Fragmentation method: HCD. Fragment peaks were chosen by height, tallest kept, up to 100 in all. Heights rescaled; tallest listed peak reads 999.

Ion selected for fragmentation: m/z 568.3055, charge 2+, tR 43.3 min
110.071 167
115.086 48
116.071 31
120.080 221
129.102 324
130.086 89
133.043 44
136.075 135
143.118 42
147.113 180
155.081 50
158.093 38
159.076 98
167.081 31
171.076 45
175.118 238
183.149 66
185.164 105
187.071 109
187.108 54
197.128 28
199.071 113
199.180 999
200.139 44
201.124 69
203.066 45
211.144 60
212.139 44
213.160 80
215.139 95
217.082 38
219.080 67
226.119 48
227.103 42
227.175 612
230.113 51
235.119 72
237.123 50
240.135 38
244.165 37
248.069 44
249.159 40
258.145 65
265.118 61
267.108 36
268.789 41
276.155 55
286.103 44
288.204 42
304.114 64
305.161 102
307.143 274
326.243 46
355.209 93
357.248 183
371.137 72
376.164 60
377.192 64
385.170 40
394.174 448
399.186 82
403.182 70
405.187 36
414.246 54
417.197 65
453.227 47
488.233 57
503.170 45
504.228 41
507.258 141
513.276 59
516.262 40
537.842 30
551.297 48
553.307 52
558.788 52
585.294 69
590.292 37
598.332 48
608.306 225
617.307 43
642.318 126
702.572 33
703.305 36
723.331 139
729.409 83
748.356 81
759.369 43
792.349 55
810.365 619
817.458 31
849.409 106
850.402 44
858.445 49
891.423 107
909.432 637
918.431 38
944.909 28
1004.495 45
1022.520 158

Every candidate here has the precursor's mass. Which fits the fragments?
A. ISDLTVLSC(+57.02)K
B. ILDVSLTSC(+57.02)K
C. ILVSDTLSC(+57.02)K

The peptide is ILVSDTLSC(+57.02)K (C). Tally of matched b and y ions: 6 for A, 7 for B and 11 for C.

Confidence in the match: very high
Fragment assignments: 147.113 y1+, 307.143 y2+, 394.174 y3+, 507.258 y4+, 608.306 y5+, 723.331 y6+, 810.365 y7+, 909.432 y8+, 1022.520 y9+, 227.175 b2+, 326.243 b3+, 129.102 y1-H2O+, 130.086 y1-NH3+, 376.164 y3-H2O+, 590.292 y5-H2O+, 792.349 y7-H2O+, 891.423 y8-H2O+, 199.180 a2+, 185.164 int(LV-CO), 187.108 int(VS), 197.128 int(TL-H2O), 199.071 int(DT-H2O), 201.124 int(LS), 203.066 int(SD), 213.160 int(LV), 215.139 int(TL), 217.082 int(DT), 248.069 int(SC(+57.02)), 286.103 int(SDT-H2O), 304.114 int(SDT), 403.182 int(VSDT), 417.197 int(SDTL), 133.043 imm. C(cam)